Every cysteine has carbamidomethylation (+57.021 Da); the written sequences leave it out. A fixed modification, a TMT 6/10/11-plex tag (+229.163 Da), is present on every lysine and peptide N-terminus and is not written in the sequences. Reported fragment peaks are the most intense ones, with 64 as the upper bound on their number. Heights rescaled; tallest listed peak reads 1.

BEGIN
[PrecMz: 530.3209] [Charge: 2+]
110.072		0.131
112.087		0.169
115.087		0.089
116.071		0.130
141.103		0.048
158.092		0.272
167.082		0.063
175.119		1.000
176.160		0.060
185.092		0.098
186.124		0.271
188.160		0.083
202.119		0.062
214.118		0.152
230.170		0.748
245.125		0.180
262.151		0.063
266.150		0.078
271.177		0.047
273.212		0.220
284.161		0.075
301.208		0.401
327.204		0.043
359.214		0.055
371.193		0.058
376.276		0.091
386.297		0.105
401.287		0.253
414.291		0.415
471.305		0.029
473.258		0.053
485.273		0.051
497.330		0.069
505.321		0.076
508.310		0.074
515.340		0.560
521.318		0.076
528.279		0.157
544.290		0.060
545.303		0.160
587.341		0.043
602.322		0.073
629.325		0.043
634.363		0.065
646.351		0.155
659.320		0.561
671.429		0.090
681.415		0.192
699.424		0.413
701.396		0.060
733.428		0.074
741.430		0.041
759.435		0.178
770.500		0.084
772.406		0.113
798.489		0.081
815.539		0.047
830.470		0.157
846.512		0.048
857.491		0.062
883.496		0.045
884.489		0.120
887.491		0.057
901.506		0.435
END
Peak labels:
- 175.12: y1 +R
- 262.15: y2 +S
- 545.30: y5 +PSV
- 646.35: y6 +T
- 759.44: y7 +I
- 301.21: b1 +A
- 414.29: b2 +I
- 515.34: b3 +T
- 699.42: b5 +PS
- 798.49: b6 +V
- 158.09: y1-NH3
- 245.13: y2-NH3
- 528.28: y5-NH3
- 629.33: y6-NH3
- 741.43: y7-H2O
- 497.33: b3-H2O
- 681.42: b5-H2O
- 273.21: a1
- 386.30: a2
- 671.43: a5
- 770.50: a6
- 521.32: p-H2O++
- 167.08: int. PS-H2O
- 185.09: int. PS
- 266.15: int. PSV-H2O
- 284.16: int. PSV
- 371.19: int. PSVS
- 112.09: Imm-R-NH3
- 230.17: intact tag
Candidate: AITPSVSR
Estimated probability: 99%
Not ruled out: n/a
PTMs: only the fixed ones | Chemical formula: C43[13C]4H83N12[15N]O14 | Precursor error: -1.4 ppm | Backbone bonds with an ion: 6 of 7 | Taxon: Homo sapiens

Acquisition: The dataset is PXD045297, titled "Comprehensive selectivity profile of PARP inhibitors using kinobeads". Organism(s): Homo sapiens. Kinobeads competition pull-down with PARP inhibitors (olaparib, talazoparib, niraparib) in a lysate mix of human cell lines and placenta, in a 9-point dose-response with TMT quantification. The aim is to find kinase off-targets of each inhibitor. Experimental condition: material: lysate mix of HEK293, K-562, HepG2 cells and placenta; method: kinobeads pull-down, TMT labelled. Proteolysis: trypsin.